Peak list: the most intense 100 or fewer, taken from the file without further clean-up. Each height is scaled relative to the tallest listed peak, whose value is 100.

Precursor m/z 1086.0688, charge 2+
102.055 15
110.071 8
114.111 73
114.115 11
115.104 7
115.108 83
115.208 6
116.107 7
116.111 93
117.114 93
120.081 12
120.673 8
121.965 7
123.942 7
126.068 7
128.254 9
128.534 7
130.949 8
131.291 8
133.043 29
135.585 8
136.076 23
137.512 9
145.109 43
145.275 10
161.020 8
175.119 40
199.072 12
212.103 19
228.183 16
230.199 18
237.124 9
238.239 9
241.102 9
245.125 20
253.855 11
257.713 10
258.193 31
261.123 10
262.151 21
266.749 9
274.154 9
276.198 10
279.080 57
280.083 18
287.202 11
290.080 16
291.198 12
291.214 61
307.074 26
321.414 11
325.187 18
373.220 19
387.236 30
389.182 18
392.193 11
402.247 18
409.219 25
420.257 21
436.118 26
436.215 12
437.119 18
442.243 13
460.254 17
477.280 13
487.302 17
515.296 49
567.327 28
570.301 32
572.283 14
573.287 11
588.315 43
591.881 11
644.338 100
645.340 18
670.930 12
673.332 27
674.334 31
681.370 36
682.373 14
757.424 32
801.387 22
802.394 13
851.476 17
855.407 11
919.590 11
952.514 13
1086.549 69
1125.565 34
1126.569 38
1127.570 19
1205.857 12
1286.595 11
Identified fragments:
102.055  imm. E
114.111  reporter
114.115  reporter
115.104  reporter
115.108  reporter
116.107  reporter
116.111  reporter
117.114  reporter
120.081  imm. F
145.109  intact tag
230.199  a1
258.193  b1
291.214  y1
387.236  b2
402.247  y2-18
420.257  y2
487.302  a3
515.296  b3
567.327  y3
644.338  b4
645.340  b4 isotope
681.370  y4
682.373  y4 isotope
757.424  b5
851.476  y6
952.514  y7
Peptide call: (+144.10)-LEQELFSGGNTGINFEK(+144.10)
How sure: very strong
Alternatives: none found
Elemental formula: C91[13C]6H151N23[15N]2O31; Calculated mass: 2170.1150 Da; Intensity explained: 45%; Backbone bonds with an ion: 11 of 16; Precursor neutral mass: 2170.123 Da

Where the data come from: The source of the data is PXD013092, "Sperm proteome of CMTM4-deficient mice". Biological source: Mus musculus. Experimental condition: material: sperm; itraq mix: Cmtm4 knockout and wild type. Proteins were proteolysed with trypsin. Instrument for these spectra: Q Exactive.